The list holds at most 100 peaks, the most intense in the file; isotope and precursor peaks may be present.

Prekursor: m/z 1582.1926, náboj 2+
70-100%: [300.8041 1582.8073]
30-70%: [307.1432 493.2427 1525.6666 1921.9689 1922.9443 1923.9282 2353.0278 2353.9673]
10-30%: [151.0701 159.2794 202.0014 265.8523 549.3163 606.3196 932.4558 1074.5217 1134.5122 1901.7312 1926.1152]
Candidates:
* DTC[Carbamidomethyl]LSFSPLLQNMMDEFSDYYLSVC[Carbamidomethyl]K: 0.90
Modifications: carbamidomethylation on C3 and carbamidomethylation on C25
Calculated monoisotopic mass: 3162.3694 Da
Intensity explained: 32%
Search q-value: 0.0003
Order not shown by the fragments: D1-S7, P8-M14, D15-F17, S18-D19, S23-V24, C25-K26
Explained peaks: 307.1432 [y2], 493.2427 [y4], 606.3196 [y5], 932.4558 [y7], 1134.5122 [y9], 1525.6666 [y12], 2353.0278 [y19]

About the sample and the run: Taxonomy: Rattus norvegicus. Experimental condition: strain: Sprague-Dawley; material: liver; treatment: disulfiram; dose: 100 mg/kg body weight; medium: standard diet; time: 12 weeks. Cleaved with trypsin. Spectra were acquired by HCD fragmentation; the instrument was Q Exactive.